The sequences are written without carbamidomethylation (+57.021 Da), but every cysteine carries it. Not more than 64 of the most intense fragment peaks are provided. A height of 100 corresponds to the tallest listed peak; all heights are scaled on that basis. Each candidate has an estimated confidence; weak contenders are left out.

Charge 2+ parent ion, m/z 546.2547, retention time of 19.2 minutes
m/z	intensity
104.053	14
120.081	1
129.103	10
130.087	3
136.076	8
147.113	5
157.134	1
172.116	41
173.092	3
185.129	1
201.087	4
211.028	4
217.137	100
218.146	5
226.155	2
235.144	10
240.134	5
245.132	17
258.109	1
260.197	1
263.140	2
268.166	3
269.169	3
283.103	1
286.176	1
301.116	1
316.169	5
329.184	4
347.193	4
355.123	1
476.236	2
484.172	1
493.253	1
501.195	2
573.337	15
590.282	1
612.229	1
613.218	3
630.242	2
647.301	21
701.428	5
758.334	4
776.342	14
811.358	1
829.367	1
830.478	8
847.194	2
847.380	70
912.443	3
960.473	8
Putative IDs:
* MIAEGNEEAK (confidence 0.99)
PTMs: none
Formula: C44H74N12O18S
Calculated monoisotopic mass: 1090.4965 Da
Explained intensity: 69%
Cleavages seen: 8 of 9
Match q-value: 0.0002
Protein: Probable butyrate kinase (buk2, Q181W4)
Residues: 261-270
Residues whose order the peaks leave open: E8-A9
Fragment assignments: a2 = 217.14; y8 = 847.38; y6 = 647.30; b2 = 245.13; imm(M) = 104.05; y7 = 776.34; y1-18 = 129.10; y9 = 960.47; b3 = 316.17; y1 = 147.11; y3 = 347.19; AE internal = 201.09; y7-18 = 758.33; y3-18 = 329.18; AE-28 internal = 173.09; y1-17 = 130.09; y4 = 476.24; EGN-18 internal = 283.10; y8-18 = 829.37; EGN internal = 301.12; IA internal = 185.13; IA-28 internal = 157.13; AEG internal = 258.11; y5 = 590.28

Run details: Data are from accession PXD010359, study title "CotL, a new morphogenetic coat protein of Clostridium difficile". Sample species: Clostridioides difficile 630. Experimental condition: strain: 630; material: spores; extract: total spore proteins, urea 8 M. Enzyme used for proteolysis: trypsin. The instrument was Q Exactive HF, and the fragmentation method was HCD.